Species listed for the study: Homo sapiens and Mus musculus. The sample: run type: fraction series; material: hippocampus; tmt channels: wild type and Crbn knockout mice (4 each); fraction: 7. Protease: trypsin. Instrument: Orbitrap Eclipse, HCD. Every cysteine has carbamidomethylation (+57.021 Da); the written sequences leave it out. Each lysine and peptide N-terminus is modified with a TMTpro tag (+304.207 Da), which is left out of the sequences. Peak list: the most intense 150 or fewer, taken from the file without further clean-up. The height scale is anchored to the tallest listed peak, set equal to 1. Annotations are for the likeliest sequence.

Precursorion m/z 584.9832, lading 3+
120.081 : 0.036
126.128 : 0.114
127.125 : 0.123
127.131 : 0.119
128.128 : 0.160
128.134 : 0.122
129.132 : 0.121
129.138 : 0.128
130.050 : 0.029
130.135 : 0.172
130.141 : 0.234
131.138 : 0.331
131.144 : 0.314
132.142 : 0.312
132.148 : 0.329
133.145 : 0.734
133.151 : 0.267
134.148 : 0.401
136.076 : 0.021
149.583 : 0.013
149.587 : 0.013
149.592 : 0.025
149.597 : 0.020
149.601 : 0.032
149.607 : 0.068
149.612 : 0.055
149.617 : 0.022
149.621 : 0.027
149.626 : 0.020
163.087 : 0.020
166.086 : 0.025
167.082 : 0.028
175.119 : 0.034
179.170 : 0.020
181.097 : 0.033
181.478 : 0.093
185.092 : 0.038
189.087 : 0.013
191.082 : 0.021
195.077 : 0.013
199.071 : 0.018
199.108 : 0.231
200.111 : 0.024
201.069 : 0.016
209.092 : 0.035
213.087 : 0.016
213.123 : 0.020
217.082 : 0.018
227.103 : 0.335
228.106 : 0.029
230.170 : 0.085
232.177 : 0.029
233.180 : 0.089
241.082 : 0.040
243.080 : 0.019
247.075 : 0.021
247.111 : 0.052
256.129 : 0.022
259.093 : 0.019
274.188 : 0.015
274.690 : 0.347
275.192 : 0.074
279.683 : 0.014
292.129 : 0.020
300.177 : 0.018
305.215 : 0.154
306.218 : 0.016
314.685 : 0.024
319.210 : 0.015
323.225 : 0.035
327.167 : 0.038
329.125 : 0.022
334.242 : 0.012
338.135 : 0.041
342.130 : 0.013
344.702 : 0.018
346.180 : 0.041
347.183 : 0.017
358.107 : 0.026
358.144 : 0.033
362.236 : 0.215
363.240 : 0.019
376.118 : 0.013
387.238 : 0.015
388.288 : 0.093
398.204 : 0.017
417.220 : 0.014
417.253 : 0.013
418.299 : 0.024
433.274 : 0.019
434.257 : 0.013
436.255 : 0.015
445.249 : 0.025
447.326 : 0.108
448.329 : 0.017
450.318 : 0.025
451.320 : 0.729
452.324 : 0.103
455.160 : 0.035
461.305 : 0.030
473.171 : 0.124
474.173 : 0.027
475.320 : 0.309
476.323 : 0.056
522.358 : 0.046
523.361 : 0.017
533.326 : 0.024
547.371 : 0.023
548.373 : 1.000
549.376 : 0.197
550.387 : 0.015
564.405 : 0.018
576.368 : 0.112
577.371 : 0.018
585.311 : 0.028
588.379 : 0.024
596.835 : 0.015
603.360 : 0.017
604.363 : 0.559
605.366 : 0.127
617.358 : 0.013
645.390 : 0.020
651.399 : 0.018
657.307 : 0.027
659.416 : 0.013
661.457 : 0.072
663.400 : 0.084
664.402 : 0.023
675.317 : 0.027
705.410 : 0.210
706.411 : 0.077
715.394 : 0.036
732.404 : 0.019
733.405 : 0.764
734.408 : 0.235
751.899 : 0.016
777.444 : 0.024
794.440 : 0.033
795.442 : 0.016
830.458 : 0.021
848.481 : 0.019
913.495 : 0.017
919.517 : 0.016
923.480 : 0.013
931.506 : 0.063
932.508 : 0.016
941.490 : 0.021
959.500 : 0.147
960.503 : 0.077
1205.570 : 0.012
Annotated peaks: 451.32 [y1]; 548.37 [y2]; 274.69 [y2^2+]; 663.40 [y3]; 794.44 [y4]; 923.48 [y5]; 362.24 [b1]; 475.32 [b2]; 604.36 [b3]; 733.41 [b4]; 830.46 [b5]; 959.50 [b6]; 1205.57 [b8]; 645.39 [y3-18]; 715.39 [b4-18]; 941.49 [b6-18]; 334.24 [a1]; 447.33 [a2]; 576.37 [a3]; 705.41 [a4]; 931.51 [a6]; 185.09 [int DP-28]; 199.11 [int EP-28]; 209.09 [int EP-18]; 213.09 [int DP]; 227.10 [int EP]; 241.08 [int EE-18]; 247.08 [int MD]; 259.09 [int EE]; 358.11 [int EMD-18]; 358.14 [int PEM]; 376.12 [int EMD]; 473.17 [int PEMD]; 305.22 [intact tag]; 126.13 [tag reporter]; 127.13 [tag reporter]; 127.13 [tag reporter]; 128.13 [tag reporter]; 128.13 [tag reporter]; 129.13 [tag reporter]; 129.14 [tag reporter]; 130.14 [tag reporter]; 130.14 [tag reporter]; 131.14 [tag reporter]; 131.14 [tag reporter]; 132.14 [tag reporter]; 132.15 [tag reporter]; 133.15 [tag reporter]; 133.15 [tag reporter]; 134.15 [tag reporter]; 200.11 [int EP-28 M+1]; 228.11 [int EP M+1]; 275.19 [y2^2+ M+1]; 306.22 [intact tag M+1]; 363.24 [b1 M+1]; 448.33 [a2 M+1]; 452.32 [y1 M+1]; 474.17 [int PEMD M+1]; 476.32 [b2 M+1]; 549.38 [y2 M+1]; 577.37 [a3 M+1]; 605.37 [b3 M+1]; 664.40 [y3 M+1]; 706.41 [a4 M+1]; 734.41 [b4 M+1]; 795.44 [y4 M+1]; 932.51 [a6 M+1]; 960.50 [b6 M+1]
Interpretation: GLEEPEMDPK (almost certain)
Mods: only the fixed ones
Chemical formula: C64[13C]14H127N13[15N]4O25S
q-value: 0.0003
Precursor neutral mass: 1751.928 Da
Residues the ladder does not order: none